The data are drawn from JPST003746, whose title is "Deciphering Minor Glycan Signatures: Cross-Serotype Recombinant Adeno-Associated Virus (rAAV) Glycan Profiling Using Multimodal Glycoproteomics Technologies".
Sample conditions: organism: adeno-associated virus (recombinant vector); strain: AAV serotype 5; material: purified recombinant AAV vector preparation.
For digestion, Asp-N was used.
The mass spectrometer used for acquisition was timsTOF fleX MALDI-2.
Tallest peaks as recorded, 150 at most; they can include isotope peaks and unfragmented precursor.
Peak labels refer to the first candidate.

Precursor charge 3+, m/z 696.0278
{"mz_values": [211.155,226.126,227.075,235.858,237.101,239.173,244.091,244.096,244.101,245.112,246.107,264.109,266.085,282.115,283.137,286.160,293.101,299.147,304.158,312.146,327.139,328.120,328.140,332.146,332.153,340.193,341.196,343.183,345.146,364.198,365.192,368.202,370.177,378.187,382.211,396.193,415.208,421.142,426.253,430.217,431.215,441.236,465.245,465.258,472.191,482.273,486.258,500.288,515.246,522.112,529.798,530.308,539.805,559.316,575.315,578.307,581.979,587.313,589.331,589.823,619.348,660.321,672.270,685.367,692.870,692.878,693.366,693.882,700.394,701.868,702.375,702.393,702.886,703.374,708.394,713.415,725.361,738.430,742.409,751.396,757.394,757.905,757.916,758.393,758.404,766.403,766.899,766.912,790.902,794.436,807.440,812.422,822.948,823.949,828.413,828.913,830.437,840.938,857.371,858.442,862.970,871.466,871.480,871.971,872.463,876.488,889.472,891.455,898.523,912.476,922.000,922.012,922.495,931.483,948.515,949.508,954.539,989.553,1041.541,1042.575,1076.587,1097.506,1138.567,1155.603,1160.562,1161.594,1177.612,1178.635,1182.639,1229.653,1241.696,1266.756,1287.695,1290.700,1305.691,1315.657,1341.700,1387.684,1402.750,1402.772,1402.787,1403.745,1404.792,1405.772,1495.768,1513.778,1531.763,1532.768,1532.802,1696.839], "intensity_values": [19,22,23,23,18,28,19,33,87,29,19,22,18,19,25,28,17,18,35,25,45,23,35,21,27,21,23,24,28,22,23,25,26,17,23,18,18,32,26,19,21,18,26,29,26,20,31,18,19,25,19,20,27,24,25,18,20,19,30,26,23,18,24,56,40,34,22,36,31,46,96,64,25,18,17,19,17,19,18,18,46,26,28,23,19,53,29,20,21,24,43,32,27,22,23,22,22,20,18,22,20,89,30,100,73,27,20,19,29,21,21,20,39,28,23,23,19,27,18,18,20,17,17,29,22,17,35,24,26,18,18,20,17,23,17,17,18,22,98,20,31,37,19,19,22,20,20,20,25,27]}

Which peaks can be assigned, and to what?
244.096 b(2) | 328.120 b(3)-NH3 | 332.146 int(TET) | 345.146 b(3) | 431.215 int(TSIE) | 441.236 int(TPIE) | 500.288 int(ERLT) | 529.798 y(9)-H2O++ | 589.331 y(10)++ | 692.878 y(12)-H2O++ | 701.868 y(12)++ | 757.394 y(13)-H2O++ | 757.905 y(13)-NH3++ | 758.404 y(13)-NH3++ isotope | 766.403 y(13)++ | 766.899 y(13)++ isotope | 822.948 y(14)++ | 862.970 y(15)-NH3++ | 871.466 y(15)++ | 871.971 y(15)++ isotope | 876.488 y(7) | 922.000 y(16)++ | 922.495 y(16)++ isotope | 989.553 y(8) | 1076.587 y(9) | 1097.506 b(10) | 1287.695 y(11)-H2O | 1305.691 y(11) | 1402.750 y(12) | 1403.745 y(12) isotope | 1495.768 b(13) | 1513.778 y(13)-H2O

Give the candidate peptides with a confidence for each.
DQTPIEPQTSIERLTETK, probability 99%

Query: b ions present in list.
b2, b3, b10 and b13.